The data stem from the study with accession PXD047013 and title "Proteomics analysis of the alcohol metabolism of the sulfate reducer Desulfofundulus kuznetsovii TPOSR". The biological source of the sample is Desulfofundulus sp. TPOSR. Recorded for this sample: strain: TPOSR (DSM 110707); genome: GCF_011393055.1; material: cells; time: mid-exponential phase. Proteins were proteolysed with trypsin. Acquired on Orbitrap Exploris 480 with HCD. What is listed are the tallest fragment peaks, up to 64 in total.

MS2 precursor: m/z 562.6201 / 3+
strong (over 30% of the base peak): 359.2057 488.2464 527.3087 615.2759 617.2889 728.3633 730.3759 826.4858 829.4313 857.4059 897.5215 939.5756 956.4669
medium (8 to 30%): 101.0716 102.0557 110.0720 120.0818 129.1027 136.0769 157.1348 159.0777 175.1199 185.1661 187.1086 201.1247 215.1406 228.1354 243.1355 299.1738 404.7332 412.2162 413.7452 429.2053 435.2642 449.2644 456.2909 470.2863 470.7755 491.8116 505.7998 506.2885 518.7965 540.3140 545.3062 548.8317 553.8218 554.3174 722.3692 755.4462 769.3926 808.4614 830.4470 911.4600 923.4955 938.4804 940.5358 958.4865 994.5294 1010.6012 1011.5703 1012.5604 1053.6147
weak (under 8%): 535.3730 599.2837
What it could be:
1. REEAEIEVLEEPSR [confident, 99%]
PTMs: none; Error: +6.9 ppm; Matched intensity: 36%; Bonds covered: 8 of 13; Residues the ladder does not order: R1-E5, P12-S13
Identified fragments:
mz,ion
857.4059,b7
617.2889,y5
730.3759,y6
615.2759,b5
359.2057,y3
728.3633,b6
956.4669,b8
488.2464,y4
102.0557,E immonium
958.4865,y8
175.1199,y1
429.2053,b7(2+)
599.2837,y5-H2O